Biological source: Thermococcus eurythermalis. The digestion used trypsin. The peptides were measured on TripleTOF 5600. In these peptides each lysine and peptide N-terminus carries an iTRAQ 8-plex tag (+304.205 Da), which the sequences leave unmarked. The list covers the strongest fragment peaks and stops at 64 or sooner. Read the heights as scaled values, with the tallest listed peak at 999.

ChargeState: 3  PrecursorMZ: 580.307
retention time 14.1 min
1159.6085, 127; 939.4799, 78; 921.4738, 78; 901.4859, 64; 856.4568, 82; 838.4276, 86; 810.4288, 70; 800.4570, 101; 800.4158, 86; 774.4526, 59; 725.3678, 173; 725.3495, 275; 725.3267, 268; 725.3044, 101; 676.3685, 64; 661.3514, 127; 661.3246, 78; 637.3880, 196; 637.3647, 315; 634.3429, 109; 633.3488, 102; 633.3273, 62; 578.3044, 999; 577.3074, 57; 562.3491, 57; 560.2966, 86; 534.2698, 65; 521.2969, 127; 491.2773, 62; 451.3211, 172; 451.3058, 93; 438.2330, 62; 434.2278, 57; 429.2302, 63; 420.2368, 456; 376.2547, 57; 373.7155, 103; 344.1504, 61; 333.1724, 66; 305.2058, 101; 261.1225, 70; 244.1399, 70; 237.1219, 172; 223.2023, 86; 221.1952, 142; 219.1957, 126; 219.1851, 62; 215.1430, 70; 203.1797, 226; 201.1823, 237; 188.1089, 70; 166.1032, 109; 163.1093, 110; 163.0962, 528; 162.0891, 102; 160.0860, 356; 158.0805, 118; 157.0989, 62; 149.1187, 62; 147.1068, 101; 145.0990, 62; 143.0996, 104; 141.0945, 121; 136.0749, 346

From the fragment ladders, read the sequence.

The precursor, m/z 580.307 with charge state 3+, has neutral mass 1737.899 Da.

The y series is read from the C-terminus and starts from water plus a proton (19.018):
y1 451.3211: +432.3033 = K(+304.21)
y? 637.3880: +186.0669 = tentatively W, or A + D, or E + G, order unknown
y? 800.4570: +163.0690 = Y
y? 901.4859: +101.0289 = T
Gap from the last y ion to MH+: 837.42 = a gap, left open

In the b series, reading runs from the N-terminus and begins at a proton (1.007):
b1 420.2368: +419.2295 = D with the terminal +304.21
b2 521.2969: +101.0601 = T
b3 578.3044: +57.0075 = G
b4 725.3495: +147.0451 = M(+15.99)
b5 838.4276: +113.0781 = L/I
b6 939.4799: +101.0523 = T

The steps fix DTGM[Oxidation]LTY[gap 186.0669]K, where a mass stands for residues that they leave open. L = Leu or Ile.

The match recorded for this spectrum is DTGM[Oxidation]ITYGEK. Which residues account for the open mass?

- GE: calculated 186.064, observed 186.0669
The whole peptide comes to 1737.907 Da, against 1737.899 measured.

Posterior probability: 99%
Peak assignments: b3+ at 578.3044, b1+ at 420.2368, Imm-Y at 136.0749, b4+ at 725.3495, y3+ at 637.3880, y1+ at 451.3211, b2+ at 521.2969, b4-CH4SO+ at 661.3514, y4+ at 800.4570, b3-H2O+ at 560.2966, b5+ at 838.4276, b6+ at 939.4799, b6-H2O+ at 921.4738, y5+ at 901.4859, y2-H2O+ at 562.3491